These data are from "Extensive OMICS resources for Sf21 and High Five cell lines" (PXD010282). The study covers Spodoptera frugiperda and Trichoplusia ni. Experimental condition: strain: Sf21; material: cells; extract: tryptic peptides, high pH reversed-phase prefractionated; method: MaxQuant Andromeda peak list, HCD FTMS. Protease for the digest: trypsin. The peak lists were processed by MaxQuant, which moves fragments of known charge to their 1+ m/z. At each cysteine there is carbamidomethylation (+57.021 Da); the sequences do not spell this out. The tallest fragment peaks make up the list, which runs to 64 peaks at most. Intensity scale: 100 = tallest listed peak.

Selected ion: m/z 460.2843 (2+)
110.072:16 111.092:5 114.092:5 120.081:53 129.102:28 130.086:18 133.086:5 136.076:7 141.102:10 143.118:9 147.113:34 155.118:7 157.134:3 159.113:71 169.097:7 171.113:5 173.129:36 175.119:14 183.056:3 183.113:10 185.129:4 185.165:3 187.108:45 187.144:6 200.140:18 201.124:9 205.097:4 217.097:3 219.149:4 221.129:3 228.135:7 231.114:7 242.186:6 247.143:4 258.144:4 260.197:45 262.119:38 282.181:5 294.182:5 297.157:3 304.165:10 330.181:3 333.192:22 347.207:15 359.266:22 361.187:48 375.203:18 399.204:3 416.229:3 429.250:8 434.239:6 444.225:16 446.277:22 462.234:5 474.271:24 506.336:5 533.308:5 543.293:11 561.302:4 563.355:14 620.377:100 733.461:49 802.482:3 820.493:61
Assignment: VSIGGFVLK 0.99
PTMs: none
Formula: C44H74N10O11
Calculated monoisotopic mass: 918.5539 Da
Explained intensity: 76%
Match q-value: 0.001
Observed mass: 918.554 Da
Matched peaks:
- 147.113: y1+ +K
- 260.197: y2+ +L
- 359.266: y3+ +V
- 506.336: y4+ +F
- 563.355: y5+ +G
- 282.181: y5++
- 620.377: y6+ +G
- 733.461: y7+ +I
- 820.493: y8+ +S
- 187.108: b2+ +VS
- 561.302: b6+
- 129.102: y1-H2O+
- 130.086: y1-NH3+
- 242.186: y2-H2O+
- 802.482: y8-H2O+
- 169.097: b2-H2O+
- 543.293: b6-H2O+
- 159.113: a2+
- 533.308: a6+
- 143.118: IG-CO internal
- 171.113: IG internal
- 173.129: SI-CO internal
- 183.113: SI-H2O internal
- 201.124: SI internal
- 205.097: GF internal
- 219.149: FV-CO internal
- 228.135: IGG internal
- 247.143: FV internal
- 258.144: SIG internal
- 262.119: GGF internal
- 304.165: GFV internal
- 361.187: GGFV internal
- 375.203: IGGF internal
- 120.081: immonium F